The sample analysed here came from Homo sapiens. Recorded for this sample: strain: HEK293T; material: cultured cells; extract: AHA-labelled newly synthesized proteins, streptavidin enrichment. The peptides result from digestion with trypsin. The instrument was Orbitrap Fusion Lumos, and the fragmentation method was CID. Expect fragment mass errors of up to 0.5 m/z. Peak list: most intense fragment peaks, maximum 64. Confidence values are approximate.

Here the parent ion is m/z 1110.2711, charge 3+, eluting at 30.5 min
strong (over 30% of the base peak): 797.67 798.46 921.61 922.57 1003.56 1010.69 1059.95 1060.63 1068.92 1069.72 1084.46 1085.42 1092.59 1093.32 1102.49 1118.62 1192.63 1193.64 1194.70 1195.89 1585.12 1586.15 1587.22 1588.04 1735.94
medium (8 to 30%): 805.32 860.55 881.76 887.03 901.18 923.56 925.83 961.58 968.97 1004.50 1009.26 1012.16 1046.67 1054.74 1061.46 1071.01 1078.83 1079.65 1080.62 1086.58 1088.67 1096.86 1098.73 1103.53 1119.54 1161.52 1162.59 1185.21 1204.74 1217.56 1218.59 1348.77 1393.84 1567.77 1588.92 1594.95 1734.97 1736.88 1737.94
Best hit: (tmtpro)-NQSPTEAEK(tmtpro)PASSSLPSSPPPQ(deam)LLTR (confidence 0.60) or (tmtpro)-NQSPTEAEK(tmtpro)PASSSLPSSPPPQLLTR at M+1 (confidence 0.05) or (tmtpro)-N(deam)QSPTEAEK(tmtpro)PASSSLPSSPPPQLLTR (confidence 0.05)
Precursor neutral mass: 3327.791 Da
Peak identities (first sequence): [(797.67, "b9++"), (881.76, "b11++"), (961.58, "b6"), (968.97, "b13++"), (1012.16, "b14++"), (1068.92, "b15++"), (1084.46, "y18++"), (1096.86, "y10"), (1161.52, "b8"), (1162.59, "b8 isotope"), (1193.64, "y11"), (1194.70, "y11 isotope"), (1393.84, "y13"), (1567.77, "y15"), (1735.94, "y17"), (1736.88, "y17 isotope")]